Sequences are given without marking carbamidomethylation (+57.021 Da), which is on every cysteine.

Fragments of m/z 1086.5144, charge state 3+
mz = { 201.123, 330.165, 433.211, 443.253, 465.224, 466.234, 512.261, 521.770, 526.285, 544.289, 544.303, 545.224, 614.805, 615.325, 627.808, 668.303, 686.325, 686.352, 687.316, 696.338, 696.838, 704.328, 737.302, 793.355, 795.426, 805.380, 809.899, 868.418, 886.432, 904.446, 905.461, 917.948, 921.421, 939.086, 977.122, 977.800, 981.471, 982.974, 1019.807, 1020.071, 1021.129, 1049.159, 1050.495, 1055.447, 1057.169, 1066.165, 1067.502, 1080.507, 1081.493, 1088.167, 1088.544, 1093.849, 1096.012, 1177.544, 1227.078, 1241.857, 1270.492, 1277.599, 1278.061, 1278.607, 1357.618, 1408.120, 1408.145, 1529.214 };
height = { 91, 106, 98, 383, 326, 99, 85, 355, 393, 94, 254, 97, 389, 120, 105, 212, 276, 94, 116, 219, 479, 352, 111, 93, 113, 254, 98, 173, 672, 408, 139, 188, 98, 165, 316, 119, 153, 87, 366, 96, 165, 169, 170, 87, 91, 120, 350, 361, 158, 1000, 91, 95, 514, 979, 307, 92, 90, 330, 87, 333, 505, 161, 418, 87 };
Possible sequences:
* TVELTCTVYGGDQNTNIYWIQDEPERR [99%]
PTMs: only the fixed ones
Molecular formula: C140H213N39O49S
Bonds covered: 15 of 26
Observed mass: 3256.521 Da
Fragment matches: y5 at 686.352, y7²⁺ at 465.224, y8²⁺ at 521.770, y9²⁺ at 614.805, y10²⁺ at 696.338, y12²⁺ at 809.899, y15²⁺ at 981.471, y18²⁺ at 1096.012, y19²⁺ at 1177.544, y20²⁺ at 1227.078, y21²⁺ at 1277.599, y22²⁺ at 1357.618, y23²⁺ at 1408.145, y25²⁺ at 1529.214, y25³⁺ at 1019.807, b2 at 201.123, b3 at 330.165, b4 at 443.253, b5 at 544.303, b6 at 704.328, b7 at 805.380, b8 at 904.446, b9 at 1067.502, b5-H2O at 526.285, b6-H2O at 686.325, b8-H2O at 886.432, p-H2O³⁺ at 1080.507

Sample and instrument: The sample under study is from Adineta vaga. The proteins were cleaved with trypsin. Mass spectrometer: timsTOF Pro.